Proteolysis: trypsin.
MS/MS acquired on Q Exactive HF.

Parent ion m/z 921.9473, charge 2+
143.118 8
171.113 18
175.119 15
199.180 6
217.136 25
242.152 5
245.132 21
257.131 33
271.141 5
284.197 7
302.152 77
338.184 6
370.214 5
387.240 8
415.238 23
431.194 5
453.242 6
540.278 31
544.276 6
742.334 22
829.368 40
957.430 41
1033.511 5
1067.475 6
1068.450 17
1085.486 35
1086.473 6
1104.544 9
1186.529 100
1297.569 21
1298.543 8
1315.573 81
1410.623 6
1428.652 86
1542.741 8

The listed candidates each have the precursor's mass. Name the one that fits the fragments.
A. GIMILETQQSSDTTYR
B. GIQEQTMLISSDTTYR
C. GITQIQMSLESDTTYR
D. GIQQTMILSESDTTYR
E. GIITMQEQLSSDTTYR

GIMILETQQSSDTTYR (A).

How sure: 0.99
Fragment assignments: 143.118 = a2, 171.113 = b2, 175.119 = y1, 217.136 = int IM-CO, 245.132 = int IM, 302.152 = b3, 338.184 = y2, 387.240 = a4, 415.238 = b4, 540.278 = y4, 742.334 = y6, 829.368 = y7, 957.430 = y8, 1067.475 = y9-H2O, 1068.450 = y9-NH3, 1085.486 = y9, 1186.529 = y10, 1297.569 = y11-H2O, 1298.543 = y11-NH3, 1315.573 = y11, 1410.623 = y12-H2O, 1428.652 = y12